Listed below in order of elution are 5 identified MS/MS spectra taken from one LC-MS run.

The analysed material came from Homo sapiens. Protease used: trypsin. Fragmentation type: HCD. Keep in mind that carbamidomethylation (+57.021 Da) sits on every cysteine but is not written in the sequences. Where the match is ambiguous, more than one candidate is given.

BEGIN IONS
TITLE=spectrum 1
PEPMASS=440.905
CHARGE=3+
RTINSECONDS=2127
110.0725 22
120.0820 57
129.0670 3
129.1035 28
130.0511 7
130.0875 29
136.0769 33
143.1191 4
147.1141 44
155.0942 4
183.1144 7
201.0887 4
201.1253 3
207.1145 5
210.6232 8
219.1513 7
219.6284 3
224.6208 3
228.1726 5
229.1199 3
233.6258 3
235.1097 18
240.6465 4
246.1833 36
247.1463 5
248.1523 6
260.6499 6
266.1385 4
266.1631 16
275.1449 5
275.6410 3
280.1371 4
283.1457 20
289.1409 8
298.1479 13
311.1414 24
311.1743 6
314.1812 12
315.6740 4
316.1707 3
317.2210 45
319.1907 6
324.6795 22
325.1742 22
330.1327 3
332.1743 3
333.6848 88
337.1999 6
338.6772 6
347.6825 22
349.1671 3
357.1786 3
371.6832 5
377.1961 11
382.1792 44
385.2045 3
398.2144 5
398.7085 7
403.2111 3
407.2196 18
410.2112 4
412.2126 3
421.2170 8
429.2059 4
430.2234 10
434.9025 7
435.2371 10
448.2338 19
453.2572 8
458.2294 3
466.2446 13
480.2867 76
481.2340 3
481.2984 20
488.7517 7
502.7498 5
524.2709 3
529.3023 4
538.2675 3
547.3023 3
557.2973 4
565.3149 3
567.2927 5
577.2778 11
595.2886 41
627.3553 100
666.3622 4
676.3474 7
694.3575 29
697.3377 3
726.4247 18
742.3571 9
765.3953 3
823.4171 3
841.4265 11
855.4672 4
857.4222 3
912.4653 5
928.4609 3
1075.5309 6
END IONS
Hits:
1. HKAEEVFYAVK, probability 0.99
Cleavages seen: 9 of 10 | Protein's organism: Homo sapiens | Measured neutral mass: 1319.693 Da
Identified fragments: {"110.07": "immonium H", "120.08": "immonium F", "129.10": "y1-H2O", "130.09": "y1-NH3", "136.08": "immonium Y", "147.11": "y1", "201.09": "int AE", "201.13": "int EV-CO", "207.11": "int YA-CO", "219.15": "int VF-CO", "224.62": "b4-H2O++", "228.17": "y2-H2O", "229.12": "int EV", "233.63": "b4++", "235.11": "int YA", "240.65": "y4++", "246.18": "y2", "247.15": "int VF", "248.15": "b2-H2O", "266.16": "b2", "283.15": "int FY-CO", "289.14": "b5-H2O++", "298.15": "b5++", "311.14": "int FY", "314.18": "y5++", "317.22": "y3", "319.19": "b3-H2O", "330.13": "int AEE", "337.20": "b3", "338.68": "b6-H2O++", "347.68": "b6++", "382.18": "int FYA", "410.21": "int VFY", "412.21": "b7-H2O++", "421.22": "b7++", "434.90": "precursor-H2O+++", "435.24": "precursor-H2O+++ isotope", "448.23": "b4-H2O", "458.23": "int KAEE", "466.24": "b4", "480.29": "y4", "502.75": "b8++", "538.27": "b9++", "567.29": "a5", "577.28": "b5-H2O", "595.29": "b5", "627.36": "y5", "666.36": "a6", "676.35": "b6-H2O", "694.36": "b6", "726.42": "y6", "823.42": "b7-H2O", "841.43": "b7", "855.47": "y7", "1075.53": "b9"}

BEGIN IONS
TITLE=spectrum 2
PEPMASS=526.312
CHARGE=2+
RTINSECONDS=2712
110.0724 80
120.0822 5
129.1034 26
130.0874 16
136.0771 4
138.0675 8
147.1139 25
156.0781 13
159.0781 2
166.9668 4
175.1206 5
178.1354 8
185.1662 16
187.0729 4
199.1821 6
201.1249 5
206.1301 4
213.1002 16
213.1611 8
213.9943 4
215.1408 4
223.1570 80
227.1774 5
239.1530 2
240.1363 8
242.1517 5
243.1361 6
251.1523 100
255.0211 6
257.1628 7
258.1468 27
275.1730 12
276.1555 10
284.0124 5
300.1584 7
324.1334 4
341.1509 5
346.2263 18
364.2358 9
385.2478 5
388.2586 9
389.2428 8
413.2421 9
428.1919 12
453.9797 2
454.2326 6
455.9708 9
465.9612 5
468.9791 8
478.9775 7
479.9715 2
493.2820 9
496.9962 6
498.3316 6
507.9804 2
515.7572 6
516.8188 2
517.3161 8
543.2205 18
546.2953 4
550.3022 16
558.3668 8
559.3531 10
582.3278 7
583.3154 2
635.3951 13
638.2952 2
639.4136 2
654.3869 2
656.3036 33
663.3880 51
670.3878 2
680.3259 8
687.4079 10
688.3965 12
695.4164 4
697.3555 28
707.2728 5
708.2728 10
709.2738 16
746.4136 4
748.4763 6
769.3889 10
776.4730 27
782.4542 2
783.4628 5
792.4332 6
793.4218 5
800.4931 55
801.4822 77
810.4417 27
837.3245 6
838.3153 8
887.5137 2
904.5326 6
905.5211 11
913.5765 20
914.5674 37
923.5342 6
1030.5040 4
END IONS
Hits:
1. HLLEGLLQ(deam)K, probability 0.85
2. HLLEGLLQK isolated at M+1, probability 0.10
Either deamidation, or the instrument picked a heavier isotope.
Cleavages seen: 8 of 8 | Protein's organism: Homo sapiens | Measured neutral mass: 1050.609 Da
Identified fragments (best match): {"110.07": "immonium H", "129.10": "y1-H2O", "130.09": "y1-NH3", "147.11": "y1", "159.08": "int EG-CO", "187.07": "int EG", "199.18": "int LL-CO", "215.14": "int LE-CO", "223.16": "a2", "227.18": "int LL", "243.14": "int LE", "251.15": "b2", "258.15": "y2-H2O", "276.16": "y2", "300.16": "int LEG", "346.23": "b3-H2O", "364.24": "b3", "389.24": "y3", "413.24": "int LLEG", "493.28": "b4", "517.32": "precursor-H2O++", "550.30": "b5", "559.35": "y5", "635.40": "a6", "663.39": "b6", "670.39": "y6-H2O", "688.40": "y6", "748.48": "a7", "776.47": "b7", "783.46": "y7-H2O", "801.48": "y7", "887.51": "b8-H2O", "905.52": "b8", "914.57": "y8"}
Looks chimeric with: DLKPENILLDSQGH [z=3] - y1 156.08, y2 213.10, y4 428.19, y5 543.22, b5 583.32, y6 656.30, b6 697.36, y7 769.39, b7 810.44

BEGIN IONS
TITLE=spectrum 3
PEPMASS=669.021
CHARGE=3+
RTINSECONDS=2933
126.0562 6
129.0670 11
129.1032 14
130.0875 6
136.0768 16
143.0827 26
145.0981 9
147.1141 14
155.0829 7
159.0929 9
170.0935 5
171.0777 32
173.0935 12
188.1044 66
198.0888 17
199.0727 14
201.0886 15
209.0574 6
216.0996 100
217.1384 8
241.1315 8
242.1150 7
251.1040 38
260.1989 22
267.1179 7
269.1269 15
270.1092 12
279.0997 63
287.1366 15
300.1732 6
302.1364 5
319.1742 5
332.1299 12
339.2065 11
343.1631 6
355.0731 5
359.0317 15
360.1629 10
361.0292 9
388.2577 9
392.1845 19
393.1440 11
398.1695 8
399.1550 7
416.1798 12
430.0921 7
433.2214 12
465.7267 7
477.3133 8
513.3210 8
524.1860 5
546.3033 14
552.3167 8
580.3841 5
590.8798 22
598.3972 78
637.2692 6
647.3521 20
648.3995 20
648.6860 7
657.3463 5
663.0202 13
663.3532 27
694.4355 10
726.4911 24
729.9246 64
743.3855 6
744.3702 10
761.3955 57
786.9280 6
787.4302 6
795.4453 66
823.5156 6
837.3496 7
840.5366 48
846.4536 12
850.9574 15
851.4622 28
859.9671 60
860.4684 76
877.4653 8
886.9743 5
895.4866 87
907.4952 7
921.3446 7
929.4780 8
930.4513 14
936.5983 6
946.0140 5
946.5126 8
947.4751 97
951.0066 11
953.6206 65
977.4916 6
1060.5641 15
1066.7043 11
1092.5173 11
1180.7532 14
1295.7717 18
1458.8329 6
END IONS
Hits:
1. NTAEMYDNILNKPLQLK, probability 0.99
Cleavages seen: 15 of 16 | Protein's organism: Homo sapiens | Measured neutral mass: 2004.041 Da
Identified fragments: {"129.10": "y1-H2O", "130.09": "y1-NH3", "136.08": "immonium Y", "145.10": "int TA-CO", "147.11": "y1", "155.08": "int TA-H2O", "173.09": "int TA", "188.10": "a2", "198.09": "b2-H2O", "199.07": "b2-NH3", "201.09": "int AE", "216.10": "b2", "251.10": "int YD-CO", "260.20": "y2", "269.13": "b3-H2O", "270.11": "b3-NH3", "279.10": "int YD", "287.14": "b3", "302.14": "int TAE", "332.13": "int AEM", "339.21": "int PLQ", "343.16": "int DNI", "388.26": "y3", "393.14": "int YDN", "398.17": "b4-H2O", "399.16": "b4-NH3", "416.18": "b4", "477.31": "y8++", "524.19": "int MYDN", "590.88": "y10++", "598.40": "y5", "648.40": "y11++", "663.02": "precursor-H2O+++", "663.35": "precursor-NH3+++", "726.49": "y6", "729.92": "y12++", "786.93": "y13-NH3++", "787.43": "y13-NH3++ isotope", "795.45": "y13++", "823.52": "y7-NH3", "840.54": "y7", "850.96": "y14-H2O++", "851.46": "y14-NH3++", "859.97": "y14++", "860.47": "y14++ isotope", "886.97": "y15-NH3++", "895.49": "y15++", "921.34": "b8-H2O", "936.60": "y8-NH3", "946.01": "y16++", "946.51": "y16++ isotope", "953.62": "y8", "1066.70": "y9", "1180.75": "y10", "1295.77": "y11", "1458.83": "y12"}

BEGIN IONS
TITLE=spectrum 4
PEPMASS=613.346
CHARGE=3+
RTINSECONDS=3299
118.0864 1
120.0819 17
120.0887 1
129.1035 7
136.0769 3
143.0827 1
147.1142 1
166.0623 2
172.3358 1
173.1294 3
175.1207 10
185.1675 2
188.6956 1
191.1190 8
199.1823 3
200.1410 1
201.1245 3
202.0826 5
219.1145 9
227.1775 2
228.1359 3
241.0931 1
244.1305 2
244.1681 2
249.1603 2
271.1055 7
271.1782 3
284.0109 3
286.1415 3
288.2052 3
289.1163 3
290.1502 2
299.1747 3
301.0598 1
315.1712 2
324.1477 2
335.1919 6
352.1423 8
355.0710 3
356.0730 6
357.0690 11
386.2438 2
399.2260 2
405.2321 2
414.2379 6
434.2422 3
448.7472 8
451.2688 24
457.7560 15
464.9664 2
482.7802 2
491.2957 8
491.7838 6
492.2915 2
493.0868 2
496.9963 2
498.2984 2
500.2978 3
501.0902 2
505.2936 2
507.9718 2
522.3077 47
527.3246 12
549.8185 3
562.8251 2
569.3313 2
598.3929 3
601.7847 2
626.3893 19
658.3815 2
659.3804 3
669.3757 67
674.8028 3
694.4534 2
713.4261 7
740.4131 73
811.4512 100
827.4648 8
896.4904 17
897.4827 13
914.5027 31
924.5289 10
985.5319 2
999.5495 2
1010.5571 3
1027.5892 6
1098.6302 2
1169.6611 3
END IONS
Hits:
1. KDGILVSNSLAAFAYIR, probability 0.99
Cleavages seen: 14 of 16 | Protein's organism: Homo sapiens | Measured neutral mass: 1837.016 Da
Identified fragments: {"120.08": "immonium F", "136.08": "immonium Y", "143.08": "int AA", "173.13": "int SL-CO", "175.12": "y1", "191.12": "int AF-CO", "199.18": "int IL-CO", "201.12": "int SL", "202.08": "int SN", "219.11": "int AF", "227.18": "int IL", "244.13": "b2", "271.11": "int SNS-H2O", "271.18": "y2-NH3", "286.14": "int DGI", "288.21": "y2", "289.12": "int SNS", "290.15": "int AAF", "315.17": "int NSL", "335.19": "y5++", "386.24": "a4", "399.23": "int DGIL", "405.23": "b8-H2O++", "414.24": "b4", "434.24": "y3-NH3", "448.75": "b9-H2O++", "451.27": "y3", "457.76": "b9++", "505.29": "b10-H2O++", "522.31": "y4", "527.32": "b5", "549.82": "b11++", "598.39": "a6", "626.39": "b6", "669.38": "y5", "713.43": "b7", "740.41": "y6", "811.45": "y7", "827.46": "b8", "896.49": "b9-H2O", "897.48": "b9-NH3", "914.50": "b9", "924.53": "y8", "1010.56": "b10-NH3", "1027.59": "b10", "1098.63": "b11", "1169.66": "b12"}

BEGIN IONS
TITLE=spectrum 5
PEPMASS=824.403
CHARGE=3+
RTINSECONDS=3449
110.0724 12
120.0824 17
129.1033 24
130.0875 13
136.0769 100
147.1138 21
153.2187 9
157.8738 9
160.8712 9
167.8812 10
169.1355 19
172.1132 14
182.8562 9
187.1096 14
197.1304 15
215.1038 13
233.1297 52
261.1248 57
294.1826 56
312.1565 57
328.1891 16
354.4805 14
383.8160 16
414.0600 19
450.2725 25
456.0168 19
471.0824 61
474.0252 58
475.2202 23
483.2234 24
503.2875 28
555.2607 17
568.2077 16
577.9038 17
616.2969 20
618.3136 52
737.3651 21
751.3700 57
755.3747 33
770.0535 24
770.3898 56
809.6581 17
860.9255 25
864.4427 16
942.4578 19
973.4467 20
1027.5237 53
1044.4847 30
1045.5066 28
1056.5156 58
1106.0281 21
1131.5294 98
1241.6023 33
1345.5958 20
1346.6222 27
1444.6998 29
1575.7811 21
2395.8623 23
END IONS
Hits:
1. YPVDLYYLVDVSASMHN(deam)NIEK, probability 0.95
Cleavages seen: 16 of 20 | Protein's organism: Homo sapiens | Measured neutral mass: 2470.187 Da
Identified fragments: {"110.07": "immonium H", "129.10": "y1-H2O", "130.09": "y1-NH3", "136.08": "immonium Y", "147.11": "y1", "169.14": "int PV-CO", "187.11": "int VS", "197.13": "int PV", "215.10": "int VD", "233.13": "a2", "261.12": "b2", "312.16": "int PVD", "328.19": "int VDL", "475.22": "b4", "503.29": "y4", "618.31": "y5", "737.37": "y6-H2O", "751.37": "b6", "755.37": "y6", "770.05": "y20+++", "770.39": "y14-H2O++", "860.93": "y15++", "942.46": "y16++", "973.45": "y8", "1027.52": "b8", "1044.48": "y9", "1056.52": "y18++", "1106.03": "y19++", "1131.53": "y10", "1241.60": "b10", "1345.60": "y12", "1444.70": "y13"}